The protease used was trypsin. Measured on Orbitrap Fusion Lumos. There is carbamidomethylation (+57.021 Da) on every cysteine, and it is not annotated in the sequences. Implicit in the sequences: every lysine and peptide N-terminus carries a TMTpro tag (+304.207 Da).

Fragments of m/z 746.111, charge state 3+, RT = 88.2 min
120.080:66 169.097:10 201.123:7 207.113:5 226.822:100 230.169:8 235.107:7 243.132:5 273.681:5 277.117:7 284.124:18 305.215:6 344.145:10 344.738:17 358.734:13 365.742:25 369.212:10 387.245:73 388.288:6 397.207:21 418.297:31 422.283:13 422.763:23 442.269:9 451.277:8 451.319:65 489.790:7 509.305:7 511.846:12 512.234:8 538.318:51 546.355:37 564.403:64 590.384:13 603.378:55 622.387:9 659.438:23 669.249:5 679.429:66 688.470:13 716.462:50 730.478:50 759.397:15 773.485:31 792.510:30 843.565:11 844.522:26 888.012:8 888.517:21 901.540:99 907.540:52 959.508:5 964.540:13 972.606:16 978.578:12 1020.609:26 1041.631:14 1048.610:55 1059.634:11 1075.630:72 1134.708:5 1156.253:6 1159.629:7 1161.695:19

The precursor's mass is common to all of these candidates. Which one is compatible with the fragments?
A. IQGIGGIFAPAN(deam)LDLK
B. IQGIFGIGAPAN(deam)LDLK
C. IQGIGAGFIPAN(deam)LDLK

Choice C (IQGIGAGFIPAN(deam)LDLK). The b and y ions that match come to 15 for A, 14 for B and 18 for C.

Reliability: confident, 99%
Peak identities: 451.319 = y1, 564.403 = y2, 679.429 = y3, 792.510 = y4, 907.540 = y5, 978.578 = y6, 489.790 = y6++, 1075.630 = y7, 538.318 = y7++, 418.297 = b1, 546.355 = b2, 603.378 = b3, 716.462 = b4, 773.485 = b5, 844.522 = b6, 901.540 = b7, 1048.610 = b8, 1161.695 = b9, 688.470 = a4, 1020.609 = a8, 169.097 = PA internal, 284.124 = PAN(deam) internal, 344.145 = N(deam)LD internal, 397.207 = IPAN(deam) internal, 512.234 = PAN(deam)LD internal, 120.080 = imm. F, 305.215 = whole tag